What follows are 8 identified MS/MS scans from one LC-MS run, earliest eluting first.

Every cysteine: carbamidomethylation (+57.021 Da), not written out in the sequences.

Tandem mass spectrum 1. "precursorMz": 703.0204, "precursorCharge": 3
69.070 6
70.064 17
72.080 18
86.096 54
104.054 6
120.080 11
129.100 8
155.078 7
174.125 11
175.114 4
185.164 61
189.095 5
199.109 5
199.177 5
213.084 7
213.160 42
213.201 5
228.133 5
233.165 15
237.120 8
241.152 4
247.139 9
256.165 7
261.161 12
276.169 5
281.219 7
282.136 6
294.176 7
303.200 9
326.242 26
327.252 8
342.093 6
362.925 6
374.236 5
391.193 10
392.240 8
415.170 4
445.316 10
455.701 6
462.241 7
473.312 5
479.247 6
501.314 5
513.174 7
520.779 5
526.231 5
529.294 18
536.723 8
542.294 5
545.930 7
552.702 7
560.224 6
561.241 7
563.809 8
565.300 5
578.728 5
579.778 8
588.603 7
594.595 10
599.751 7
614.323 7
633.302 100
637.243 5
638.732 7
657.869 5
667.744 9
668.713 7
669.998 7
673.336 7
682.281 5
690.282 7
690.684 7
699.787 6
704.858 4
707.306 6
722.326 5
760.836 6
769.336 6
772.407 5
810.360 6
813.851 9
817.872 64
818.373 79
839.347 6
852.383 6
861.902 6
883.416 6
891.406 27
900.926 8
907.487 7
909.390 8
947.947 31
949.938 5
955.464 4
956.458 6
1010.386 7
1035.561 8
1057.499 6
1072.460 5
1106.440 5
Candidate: VLLFPDTYTNYNHPEVGK
Posterior probability: 0.90
Mods: none
From protein: D-lactate dehydrogenase (cytochrome) (glcD, I3R5I3)
Species: Haloferax mediterranei
Marked peaks:
- y14++ isotope, 818.37
- y14++, 817.87
- a2, 185.16
- immonium L/I, 86.10
- b2, 213.16
- y16++, 947.95
- y15++, 891.41
- b3, 326.24
- immonium V, 72.08
- y5, 529.29
- immonium P, 70.06
- immonium F, 120.08
- a4, 445.32
- y3, 303.20
- y10++, 579.78
- y17+++, 670.00
- y9, 1057.50
- y13-NH3++, 760.84
- b4, 473.31
- int. YNH, 415.17

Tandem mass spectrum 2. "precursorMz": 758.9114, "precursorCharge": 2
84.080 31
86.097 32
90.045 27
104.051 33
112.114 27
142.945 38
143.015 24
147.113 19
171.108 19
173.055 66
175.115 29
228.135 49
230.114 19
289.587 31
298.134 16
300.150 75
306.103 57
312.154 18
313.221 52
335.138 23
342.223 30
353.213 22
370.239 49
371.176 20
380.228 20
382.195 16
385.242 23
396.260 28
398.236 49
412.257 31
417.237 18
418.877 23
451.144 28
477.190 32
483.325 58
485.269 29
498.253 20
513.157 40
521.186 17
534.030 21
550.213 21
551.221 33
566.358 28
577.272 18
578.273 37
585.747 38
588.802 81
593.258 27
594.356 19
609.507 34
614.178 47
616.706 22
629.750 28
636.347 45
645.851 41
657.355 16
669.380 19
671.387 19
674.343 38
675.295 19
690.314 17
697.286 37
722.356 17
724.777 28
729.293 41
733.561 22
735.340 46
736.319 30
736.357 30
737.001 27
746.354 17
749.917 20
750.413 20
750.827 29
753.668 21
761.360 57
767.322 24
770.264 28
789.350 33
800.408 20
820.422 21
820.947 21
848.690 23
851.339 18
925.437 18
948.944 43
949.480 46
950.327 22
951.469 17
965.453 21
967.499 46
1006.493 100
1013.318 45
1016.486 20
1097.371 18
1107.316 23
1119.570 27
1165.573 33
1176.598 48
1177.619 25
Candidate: VAGIGLGTLGTIECR
Posterior probability: 0.99
Mods: only the fixed ones
From protein: Dehydrogenase (gfo4, I3R3B2)
Species: Haloferax mediterranei
Marked peaks:
- y9, 1006.49
- y11++, 588.80
- b5, 398.24
- b3, 228.14
- a5, 370.24
- y11, 1176.60
- y8, 949.48
- y6, 735.34
- y12-H2O++, 636.35
- immonium L/I, 86.10
- y1, 175.12
- y10, 1119.57
- b5-H2O, 380.23
- b8, 669.38
- y4, 577.27

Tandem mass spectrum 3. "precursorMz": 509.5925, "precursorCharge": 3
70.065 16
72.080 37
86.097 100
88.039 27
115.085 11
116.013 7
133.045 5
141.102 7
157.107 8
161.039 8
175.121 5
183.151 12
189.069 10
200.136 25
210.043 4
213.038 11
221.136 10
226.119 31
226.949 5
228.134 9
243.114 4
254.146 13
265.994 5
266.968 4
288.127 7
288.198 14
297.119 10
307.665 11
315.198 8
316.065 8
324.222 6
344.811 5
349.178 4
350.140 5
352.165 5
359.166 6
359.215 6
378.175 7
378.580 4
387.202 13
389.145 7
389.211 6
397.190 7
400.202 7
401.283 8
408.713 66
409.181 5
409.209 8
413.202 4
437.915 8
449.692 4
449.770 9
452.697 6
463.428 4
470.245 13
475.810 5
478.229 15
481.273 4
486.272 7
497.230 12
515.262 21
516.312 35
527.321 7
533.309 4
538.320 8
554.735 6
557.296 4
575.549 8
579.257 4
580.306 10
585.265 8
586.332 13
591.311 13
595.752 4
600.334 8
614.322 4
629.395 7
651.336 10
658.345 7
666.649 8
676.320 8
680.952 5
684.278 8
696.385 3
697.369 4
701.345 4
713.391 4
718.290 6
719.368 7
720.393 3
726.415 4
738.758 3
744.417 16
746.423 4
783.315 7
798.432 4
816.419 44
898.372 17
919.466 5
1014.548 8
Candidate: DVHGTLCDLDLLR
Posterior probability: 0.99
Mods: only the fixed ones
From protein: Phenylalanine--tRNA ligase alpha subunit (pheS, I3R8P5)
Species: Haloferax mediterranei
Marked peaks:
- immonium L/I, 86.10
- immonium V, 72.08
- y4, 516.31
- a1, 88.04
- b8, 898.37
- y6, 744.42
- y2, 288.20
- b9-H2O++, 497.23
- y5++, 315.20
- y3, 401.28
- y1-H2O, 157.11
- int. LCD, 389.15
- y5, 629.40
- b10-H2O++, 554.74
- b4, 409.18
- y1, 175.12
- b3, 352.17
- b8++, 449.69
- y6-H2O, 726.42
- y12-H2O++, 697.37

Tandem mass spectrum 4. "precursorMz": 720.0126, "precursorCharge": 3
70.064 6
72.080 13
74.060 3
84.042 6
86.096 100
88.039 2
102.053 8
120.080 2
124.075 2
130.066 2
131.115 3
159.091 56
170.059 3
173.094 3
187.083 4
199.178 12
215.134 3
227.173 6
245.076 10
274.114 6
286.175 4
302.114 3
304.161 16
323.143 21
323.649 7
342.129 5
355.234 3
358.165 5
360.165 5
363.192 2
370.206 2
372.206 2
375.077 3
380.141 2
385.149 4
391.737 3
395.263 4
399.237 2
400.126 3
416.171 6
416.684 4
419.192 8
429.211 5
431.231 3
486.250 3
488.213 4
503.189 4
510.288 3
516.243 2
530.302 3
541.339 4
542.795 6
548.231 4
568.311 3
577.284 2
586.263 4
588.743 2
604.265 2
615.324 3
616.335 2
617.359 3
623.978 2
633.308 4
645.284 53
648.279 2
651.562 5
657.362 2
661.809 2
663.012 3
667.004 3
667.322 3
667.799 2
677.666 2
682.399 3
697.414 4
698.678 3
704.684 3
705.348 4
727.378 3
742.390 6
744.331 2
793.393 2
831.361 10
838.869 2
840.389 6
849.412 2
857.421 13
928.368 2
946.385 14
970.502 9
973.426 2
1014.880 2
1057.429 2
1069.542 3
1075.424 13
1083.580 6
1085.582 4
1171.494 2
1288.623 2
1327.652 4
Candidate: IIQQCVDLLEDWPEDER
Posterior probability: 0.99
Mods: only the fixed ones
From protein: NADH dehydrogenase, subunit CD (Ubiquinone) (nuoCD, I3R386)
Species: Haloferax mediterranei
Marked peaks:
- immonium L/I, 86.10
- immonium W, 159.09
- y5, 645.28
- y5++, 323.14
- y2, 304.16
- y7, 946.39
- immonium V, 72.08
- b7, 857.42
- y8, 1075.42
- a2, 199.18
- y6, 831.36
- int. ED, 245.08
- b8, 970.50
- y3, 419.19
- b2, 227.17
- immonium P, 70.06
- b6, 742.39
- b9, 1083.58
- b7-NH3, 840.39
- int. PED, 342.13
- int. CVDL, 488.21
- b11, 1327.65
- y4, 548.23
- int. QCVD, 503.19
- b3, 355.23
- int. DW, 302.11
- y8-H2O, 1057.43
- y9-NH3, 1171.49
- y7-H2O, 928.37
- immonium D, 88.04
- int. IQQ, 370.21

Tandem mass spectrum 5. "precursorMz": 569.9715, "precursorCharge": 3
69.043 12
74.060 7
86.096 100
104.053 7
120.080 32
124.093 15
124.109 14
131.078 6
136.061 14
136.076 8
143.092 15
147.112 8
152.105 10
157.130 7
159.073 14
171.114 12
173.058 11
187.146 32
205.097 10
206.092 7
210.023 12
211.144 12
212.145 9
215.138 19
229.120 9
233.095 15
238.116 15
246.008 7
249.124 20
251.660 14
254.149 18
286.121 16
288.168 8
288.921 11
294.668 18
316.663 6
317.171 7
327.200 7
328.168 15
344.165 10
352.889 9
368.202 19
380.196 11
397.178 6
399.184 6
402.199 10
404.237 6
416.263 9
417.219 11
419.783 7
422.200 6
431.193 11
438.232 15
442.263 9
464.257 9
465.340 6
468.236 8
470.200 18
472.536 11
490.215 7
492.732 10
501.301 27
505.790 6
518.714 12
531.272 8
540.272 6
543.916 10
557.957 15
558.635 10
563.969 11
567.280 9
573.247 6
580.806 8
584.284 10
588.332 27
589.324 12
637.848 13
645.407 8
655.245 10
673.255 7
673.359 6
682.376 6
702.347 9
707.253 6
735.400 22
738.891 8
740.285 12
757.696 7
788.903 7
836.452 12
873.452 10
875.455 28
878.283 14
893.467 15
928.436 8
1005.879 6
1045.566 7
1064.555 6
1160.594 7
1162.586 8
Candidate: LTMAIDGLGTFSPGTVK
Posterior probability: 0.99
Mods: none
From protein: Saccharopine dehydrogenase (HFX_6053, I3RAC0)
Species: Haloferax mediterranei
Marked peaks:
- immonium L/I, 86.10
- immonium F, 120.08
- a2, 187.15
- y9-H2O, 875.46
- y6, 588.33
- y5, 501.30
- y7, 735.40
- b2, 215.14
- y7++, 368.20
- y6++, 294.67
- y9, 893.47
- b3-H2O, 328.17
- y9-H2O++, 438.23
- y8, 836.45
- b4, 417.22
- int. MAID, 431.19
- precursor-H2O+++, 563.97
- b7, 702.35
- y12-H2O++, 580.81
- y1, 147.11
- y12-H2O, 1160.59
- y1++, 74.06
- y11-H2O, 1045.57
- immonium M, 104.05
- y16-H2O++, 788.90
- y14-NH3++, 673.36

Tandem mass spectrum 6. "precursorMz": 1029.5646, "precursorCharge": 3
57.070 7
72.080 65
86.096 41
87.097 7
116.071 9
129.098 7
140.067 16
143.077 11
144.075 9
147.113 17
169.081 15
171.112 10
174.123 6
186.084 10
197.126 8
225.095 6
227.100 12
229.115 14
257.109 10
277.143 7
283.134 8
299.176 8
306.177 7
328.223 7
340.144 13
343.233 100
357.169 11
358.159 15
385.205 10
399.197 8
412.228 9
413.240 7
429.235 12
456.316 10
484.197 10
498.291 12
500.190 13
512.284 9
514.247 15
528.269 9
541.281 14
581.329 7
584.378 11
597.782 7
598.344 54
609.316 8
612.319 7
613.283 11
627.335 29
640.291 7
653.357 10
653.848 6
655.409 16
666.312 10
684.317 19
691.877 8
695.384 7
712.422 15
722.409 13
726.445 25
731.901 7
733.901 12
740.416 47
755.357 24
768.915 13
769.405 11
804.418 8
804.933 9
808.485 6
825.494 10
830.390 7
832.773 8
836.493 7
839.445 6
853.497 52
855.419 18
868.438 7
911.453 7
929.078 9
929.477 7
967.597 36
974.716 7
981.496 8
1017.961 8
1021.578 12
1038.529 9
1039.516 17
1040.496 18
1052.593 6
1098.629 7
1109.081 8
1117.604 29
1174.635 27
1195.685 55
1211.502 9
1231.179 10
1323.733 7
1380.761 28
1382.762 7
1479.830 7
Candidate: ELDVGILLPETGDLAAVGQPMIQAAQIPVK
Posterior probability: 0.99
Mods: none
Marked peaks:
- y3, 343.23
- immonium V, 72.08
- y11, 1195.69
- y11++, 598.34
- b8, 853.50
- b7, 740.42
- immonium L/I, 86.10
- y9, 967.60
- b6, 627.34
- y22++, 1117.60
- y13, 1380.76
- y7, 726.45
- y1, 147.11
- y6, 655.41
- a7, 712.42
- b5, 514.25
- b3, 358.16
- int. PMIQA, 541.28
- int. LD, 229.12
- b7-H2O, 722.41
- b3-H2O, 340.14
- int. PE, 227.10
- y5, 584.38
- int. PETGDL, 613.28
- int. LDVG, 385.21
- y4, 456.32
- int. GI, 171.11
- int. PV, 197.13
- b6-H2O, 609.32
- int. QAAQ, 399.20
- y22-NH3++, 1109.08
- y12, 1323.73
- int. PMIQAA, 612.32
- y10, 1098.63
- y14-NH3++, 731.90
- y14, 1479.83

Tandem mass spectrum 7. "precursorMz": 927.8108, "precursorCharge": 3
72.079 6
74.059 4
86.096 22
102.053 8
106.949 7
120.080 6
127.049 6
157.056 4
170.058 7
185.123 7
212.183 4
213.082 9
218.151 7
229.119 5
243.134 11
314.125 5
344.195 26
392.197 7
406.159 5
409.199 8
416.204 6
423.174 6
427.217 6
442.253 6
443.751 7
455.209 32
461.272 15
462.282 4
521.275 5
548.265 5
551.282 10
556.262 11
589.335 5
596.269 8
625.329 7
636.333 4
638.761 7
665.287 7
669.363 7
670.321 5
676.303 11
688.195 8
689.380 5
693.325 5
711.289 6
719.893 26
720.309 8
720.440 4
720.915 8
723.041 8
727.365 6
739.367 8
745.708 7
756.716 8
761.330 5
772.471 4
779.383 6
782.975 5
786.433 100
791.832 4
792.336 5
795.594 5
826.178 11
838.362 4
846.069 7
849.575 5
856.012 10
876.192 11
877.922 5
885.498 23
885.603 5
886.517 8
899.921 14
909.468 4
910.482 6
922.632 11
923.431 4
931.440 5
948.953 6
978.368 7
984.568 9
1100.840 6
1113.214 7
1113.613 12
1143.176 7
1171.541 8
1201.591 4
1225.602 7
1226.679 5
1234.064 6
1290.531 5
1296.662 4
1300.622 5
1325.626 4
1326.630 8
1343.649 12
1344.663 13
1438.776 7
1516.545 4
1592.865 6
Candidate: LTFVYDGLFDATPDLEVVPALATDAK
Posterior probability: 0.90
Mods: none
From protein: ABC transporter substrate-binding protein (oppA, I3R5P9)
Species: Haloferax mediterranei
Marked peaks:
- y8, 786.43
- int. PDLE, 455.21
- y14++, 719.89
- b3-H2O, 344.20
- y9, 885.50
- immonium L/I, 86.10
- b4, 461.27
- b12 isotope, 1344.66
- b12, 1343.65
- y11, 1113.61
- y10, 984.57
- b6, 739.37
- y14, 1438.78
- y2, 218.15
- immonium F, 120.08
- y16-H2O, 1592.87
- immonium V, 72.08
- int. TPDL, 427.22
- y7, 689.38
- b8, 909.47
- b12-H2O, 1325.63
- immonium T, 74.06
- y23-H2O++, 1201.59

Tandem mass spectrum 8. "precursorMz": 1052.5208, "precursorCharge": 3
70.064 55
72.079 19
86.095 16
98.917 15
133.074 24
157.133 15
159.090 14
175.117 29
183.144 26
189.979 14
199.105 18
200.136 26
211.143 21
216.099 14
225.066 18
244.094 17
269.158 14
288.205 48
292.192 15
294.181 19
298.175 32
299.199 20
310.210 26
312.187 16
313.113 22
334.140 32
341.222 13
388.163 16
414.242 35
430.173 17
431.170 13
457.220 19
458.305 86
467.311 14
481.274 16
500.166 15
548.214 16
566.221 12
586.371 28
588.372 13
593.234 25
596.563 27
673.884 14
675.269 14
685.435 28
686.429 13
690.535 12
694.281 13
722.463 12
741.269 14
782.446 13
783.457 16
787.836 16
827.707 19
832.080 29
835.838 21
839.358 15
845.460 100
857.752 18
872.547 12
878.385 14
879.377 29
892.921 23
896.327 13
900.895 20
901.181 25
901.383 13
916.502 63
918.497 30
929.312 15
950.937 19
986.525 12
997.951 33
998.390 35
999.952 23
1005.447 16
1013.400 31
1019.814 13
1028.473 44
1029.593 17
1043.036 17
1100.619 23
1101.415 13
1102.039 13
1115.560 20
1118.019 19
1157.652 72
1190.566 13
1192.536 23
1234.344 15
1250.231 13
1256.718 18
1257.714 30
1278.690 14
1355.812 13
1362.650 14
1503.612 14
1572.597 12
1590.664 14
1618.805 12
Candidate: NEWYTDGFSGTSSASPIVVGALACVQGILR
Posterior probability: 0.99
Mods: only the fixed ones
Marked peaks:
- y7, 845.46
- y4, 458.31
- y11, 1157.65
- y8, 916.50
- immonium P, 70.06
- y2, 288.21
- int. SPI, 298.18
- b8, 1013.40
- y1, 175.12
- y6, 685.44
- y5, 586.37
- int. PIV, 310.21
- b4, 593.23
- y10, 1100.62
- immonium V, 72.08
- y12, 1256.72
- b2, 244.09
- b3, 430.17
- y9, 1029.59
- immonium L/I, 86.10
- y15++, 783.46
- int. CVQ, 388.16
- immonium W, 159.09
- b14, 1503.61
- a2, 216.10
- b15, 1590.66
- b5, 694.28
- b15-H2O, 1572.60
- int. WYTD, 566.22

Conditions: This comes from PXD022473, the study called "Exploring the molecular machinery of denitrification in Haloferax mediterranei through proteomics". Species sampled: Haloferax mediterranei ATCC 33500. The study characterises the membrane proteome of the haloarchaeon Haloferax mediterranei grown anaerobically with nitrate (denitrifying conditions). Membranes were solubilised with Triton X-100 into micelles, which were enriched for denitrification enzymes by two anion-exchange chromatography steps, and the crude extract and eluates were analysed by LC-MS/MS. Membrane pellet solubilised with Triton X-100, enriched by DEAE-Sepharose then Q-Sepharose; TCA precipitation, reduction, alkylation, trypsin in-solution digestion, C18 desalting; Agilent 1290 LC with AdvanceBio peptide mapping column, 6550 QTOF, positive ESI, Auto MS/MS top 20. Recorded for this sample: strain: R-4 (ATCC 33500); material: membrane fraction (detergent micelles); genotype: wild type; treatment: anaerobic with 50 mM nitrate (denitrifying); time: 6 days anaerobic incubation; medium: 20% salt water with 0.5% yeast extract; extract: Triton X-100 solubilised membrane proteins; method: reversed-phase peptide LC, positive ESI QTOF, Auto MS/MS. Protease: trypsin. The fragments were produced by CID.